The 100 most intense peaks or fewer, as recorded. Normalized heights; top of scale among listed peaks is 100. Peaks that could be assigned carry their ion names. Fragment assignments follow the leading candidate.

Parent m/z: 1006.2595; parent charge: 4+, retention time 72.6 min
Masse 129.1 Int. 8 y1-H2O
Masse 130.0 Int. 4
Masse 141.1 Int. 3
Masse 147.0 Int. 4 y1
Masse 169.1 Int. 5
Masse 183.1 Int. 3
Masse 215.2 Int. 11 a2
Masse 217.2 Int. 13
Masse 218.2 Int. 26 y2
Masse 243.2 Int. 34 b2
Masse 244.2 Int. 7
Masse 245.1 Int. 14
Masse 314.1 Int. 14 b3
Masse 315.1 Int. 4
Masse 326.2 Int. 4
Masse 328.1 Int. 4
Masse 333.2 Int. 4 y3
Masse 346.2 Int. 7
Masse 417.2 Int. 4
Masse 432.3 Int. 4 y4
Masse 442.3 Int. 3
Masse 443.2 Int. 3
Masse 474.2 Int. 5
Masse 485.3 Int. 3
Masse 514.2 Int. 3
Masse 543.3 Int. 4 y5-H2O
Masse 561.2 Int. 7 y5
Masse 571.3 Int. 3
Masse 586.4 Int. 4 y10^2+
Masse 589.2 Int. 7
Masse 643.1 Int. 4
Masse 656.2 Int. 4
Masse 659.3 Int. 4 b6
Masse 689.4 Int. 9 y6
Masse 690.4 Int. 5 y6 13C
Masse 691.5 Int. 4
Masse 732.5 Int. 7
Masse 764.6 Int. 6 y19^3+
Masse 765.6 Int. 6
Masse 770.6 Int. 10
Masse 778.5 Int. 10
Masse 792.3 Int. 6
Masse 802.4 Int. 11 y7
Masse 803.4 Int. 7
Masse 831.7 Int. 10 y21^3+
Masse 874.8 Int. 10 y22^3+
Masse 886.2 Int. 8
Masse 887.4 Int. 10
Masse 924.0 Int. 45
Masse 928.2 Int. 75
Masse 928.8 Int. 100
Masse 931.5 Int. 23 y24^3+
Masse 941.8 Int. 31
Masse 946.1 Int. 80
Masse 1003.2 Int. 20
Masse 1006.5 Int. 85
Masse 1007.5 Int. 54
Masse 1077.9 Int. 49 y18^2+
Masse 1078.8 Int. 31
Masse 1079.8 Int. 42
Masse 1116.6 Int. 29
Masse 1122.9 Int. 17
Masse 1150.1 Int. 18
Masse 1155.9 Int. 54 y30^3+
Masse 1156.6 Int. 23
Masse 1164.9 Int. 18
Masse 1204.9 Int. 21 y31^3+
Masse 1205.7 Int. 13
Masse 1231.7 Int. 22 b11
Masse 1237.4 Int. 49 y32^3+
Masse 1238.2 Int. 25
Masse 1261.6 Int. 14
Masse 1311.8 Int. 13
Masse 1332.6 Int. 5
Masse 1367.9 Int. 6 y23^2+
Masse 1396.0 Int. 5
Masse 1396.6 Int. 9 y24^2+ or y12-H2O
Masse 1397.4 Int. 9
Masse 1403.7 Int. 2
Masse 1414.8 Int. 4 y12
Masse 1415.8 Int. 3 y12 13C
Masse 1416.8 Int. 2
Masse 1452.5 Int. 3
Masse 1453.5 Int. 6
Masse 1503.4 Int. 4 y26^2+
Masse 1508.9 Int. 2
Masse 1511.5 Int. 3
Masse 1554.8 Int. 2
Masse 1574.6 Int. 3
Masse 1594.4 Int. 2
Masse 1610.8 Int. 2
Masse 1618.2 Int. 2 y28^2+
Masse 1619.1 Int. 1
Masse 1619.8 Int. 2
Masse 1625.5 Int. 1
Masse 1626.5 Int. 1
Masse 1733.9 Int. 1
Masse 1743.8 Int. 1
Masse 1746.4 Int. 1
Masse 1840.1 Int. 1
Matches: {"LEAPFTQDDTLGLENSHPVWTQKENQQLIKEVDAK": "99%"}
Modified residues: none; Chemical formula: C177H277N47O60; Explained intensity: 30%; Bonds covered: 22 of 34; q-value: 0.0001; Source protein: Transforming acidic coiled-coil-containing protein 3 (TACC3, Q9Y6A5); Taxon: Homo sapiens; Observed mass: 4021.009 Da; Order taken from the database: L1-E2, T10-L11, N15-S16, P18-K23, E24-N25, Q26-L28

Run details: Biological source: Homo sapiens. Conditions of this sample: strain: HEK293T; material: cells; extract: GFP-Trap immunoprecipitate, on-bead tryptic digest. The digesting enzyme was trypsin. Instrument = Orbitrap Fusion; fragmentation = HCD. Fragment tolerance: 0.5 m/z.